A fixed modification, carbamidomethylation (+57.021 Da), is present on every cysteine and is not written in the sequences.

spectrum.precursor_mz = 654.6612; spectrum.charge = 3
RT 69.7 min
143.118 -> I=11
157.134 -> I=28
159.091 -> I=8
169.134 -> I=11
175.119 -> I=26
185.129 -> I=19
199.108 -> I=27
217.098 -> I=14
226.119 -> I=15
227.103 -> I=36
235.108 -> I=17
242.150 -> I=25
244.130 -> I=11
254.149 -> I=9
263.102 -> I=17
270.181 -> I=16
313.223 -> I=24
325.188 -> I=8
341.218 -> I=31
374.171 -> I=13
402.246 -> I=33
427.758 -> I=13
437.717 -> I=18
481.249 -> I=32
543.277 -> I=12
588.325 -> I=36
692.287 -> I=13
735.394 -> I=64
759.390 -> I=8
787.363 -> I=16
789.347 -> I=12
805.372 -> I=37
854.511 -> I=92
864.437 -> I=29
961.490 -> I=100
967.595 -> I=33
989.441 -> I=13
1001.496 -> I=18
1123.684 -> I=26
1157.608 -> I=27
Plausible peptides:
  FDGEDKIPVPEFWGGLR (0.99)
Molecular formula: C92H132N22O26
Theoretical neutral mass: 1960.9683 Da
Precursor error: -3.3 ppm
Bonds covered: 9 of 16
Labelled peaks: 159.091 immonium W, 175.119 y1, 199.108 int. PE-CO, 227.103 int. PE, 235.108 a2, 244.130 int. DK, 263.102 b2, 374.171 int. PEF, 402.246 y4, 481.249 y8(2+), 588.325 y5, 692.287 b6, 735.394 y6, 787.363 b7-H2O, 805.372 b7, 864.437 y7, 961.490 y8, 1001.496 b9, 1157.608 y10

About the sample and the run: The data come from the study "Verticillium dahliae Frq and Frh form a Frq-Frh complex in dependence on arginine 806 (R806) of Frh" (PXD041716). Species of origin: Verticillium dahliae JR2. The sample: strain: JR2; material: mycelium; medium: simulated xylem medium (liquid); time: 2 days. Enzymatic digestion was performed using trypsin. Peptides were fragmented with HCD and the spectra were recorded on Q Exactive HF.